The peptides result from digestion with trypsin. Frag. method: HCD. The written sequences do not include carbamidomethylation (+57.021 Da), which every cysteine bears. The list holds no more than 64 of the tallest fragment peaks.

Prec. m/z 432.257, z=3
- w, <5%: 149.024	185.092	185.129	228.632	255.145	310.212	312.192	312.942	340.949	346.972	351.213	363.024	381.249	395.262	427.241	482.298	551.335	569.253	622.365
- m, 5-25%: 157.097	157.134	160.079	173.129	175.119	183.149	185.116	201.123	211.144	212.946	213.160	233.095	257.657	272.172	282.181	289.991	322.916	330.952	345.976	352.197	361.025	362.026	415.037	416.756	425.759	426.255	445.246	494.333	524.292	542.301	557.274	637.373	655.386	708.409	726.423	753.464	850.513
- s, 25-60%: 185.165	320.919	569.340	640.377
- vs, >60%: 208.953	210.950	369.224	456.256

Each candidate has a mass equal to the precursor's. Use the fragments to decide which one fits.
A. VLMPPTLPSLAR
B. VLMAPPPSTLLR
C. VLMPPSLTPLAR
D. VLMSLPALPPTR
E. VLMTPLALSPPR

Candidate E: VLMTPLALSPPR.

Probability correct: 0.99
Peak assignments: 456.256 y4, 369.224 y3, 640.377 y6, 569.340 y5, 185.165 a2, 213.160 b2, 175.119 y1, 282.181 PLA internal, 272.172 y2, 183.149 PL-CO internal, 185.116 y3^2+, 850.513 y8, 445.246 b4, 726.423 b7, 425.759 y8^2+, 211.144 PL internal, 708.409 b7-H2O, 416.756 y8-H2O^2+, 542.301 b5, 233.095 MT internal, 352.197 y3-NH3, 753.464 y7, 157.134 LA-CO internal, 173.129 LS-CO internal, 655.386 b6, 426.255 precursor-H2O^3+, 201.123 LS internal, 637.373 b6-H2O, 524.292 b5-H2O, 157.097 SP-CO internal, 622.365 y6-H2O, 228.632 y4^2+, 551.335 y5-H2O, 427.241 b4-H2O, 351.213 y3-H2O, 185.129 LA internal, 185.092 SP internal, 482.298 PLALS internal, 312.192 TPL internal, 395.262 PLAL internal, 255.145 y2-NH3